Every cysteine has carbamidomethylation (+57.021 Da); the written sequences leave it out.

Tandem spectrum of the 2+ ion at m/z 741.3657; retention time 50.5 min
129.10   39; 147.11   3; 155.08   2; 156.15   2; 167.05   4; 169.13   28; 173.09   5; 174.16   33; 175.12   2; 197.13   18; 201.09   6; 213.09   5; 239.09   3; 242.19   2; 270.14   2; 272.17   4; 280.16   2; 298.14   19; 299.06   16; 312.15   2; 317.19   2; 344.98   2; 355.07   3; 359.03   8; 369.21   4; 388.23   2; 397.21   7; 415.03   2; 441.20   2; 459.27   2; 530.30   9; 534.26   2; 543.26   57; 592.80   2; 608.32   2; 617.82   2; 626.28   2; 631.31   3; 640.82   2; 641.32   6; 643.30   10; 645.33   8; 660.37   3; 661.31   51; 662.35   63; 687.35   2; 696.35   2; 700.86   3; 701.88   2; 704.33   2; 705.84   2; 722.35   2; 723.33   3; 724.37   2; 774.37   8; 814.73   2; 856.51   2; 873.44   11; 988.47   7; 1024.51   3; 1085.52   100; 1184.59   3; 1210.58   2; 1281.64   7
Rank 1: AEPVPDVEDAAAAAR
Chance of being right: 0.99
Modified residues: none; Chemical formula: C62H100N18O24; Calculated mass: 1480.7158 Da; Precursor mass error: +0.7 ppm; Cleavages seen: 13 of 14; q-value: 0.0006; Protein match: Uncharacterized protein (CAALFM_C501000CA, Q5A1M5); Position in protein: 205-219; Measured neutral mass: 1480.717 Da
Labelled peaks:
m/z 169.13: int(PV-CO)
m/z 173.09: a2
m/z 175.12: y1
m/z 197.13: int(PV)
m/z 201.09: b2
m/z 213.09: int(PD)
m/z 270.14: a3
m/z 298.14: b3
m/z 312.15: int(VPD)
m/z 317.19: y3
m/z 369.21: a4
m/z 388.23: y4
m/z 397.21: b4
m/z 441.20: int(PDVE)
m/z 459.27: y5
m/z 530.30: y6
m/z 534.26: y11-H2O++
m/z 543.26: y11++
m/z 592.80: y12++
m/z 641.32: y13++
m/z 645.33: y7
m/z 705.84: y14++
m/z 774.37: y8
m/z 873.44: y9
m/z 988.47: y10
m/z 1085.52: y11
m/z 1184.59: y12
m/z 1281.64: y13

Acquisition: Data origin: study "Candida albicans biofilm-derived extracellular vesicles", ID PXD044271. Derived from Candida albicans. Experimental condition: strain: SC5314; material: biofilm-derived extracellular vesicles; medium: RPMI 1640 with HEPES; time: 48 h biofilm growth. For digestion, trypsin was used. Recorded on Q Exactive HF.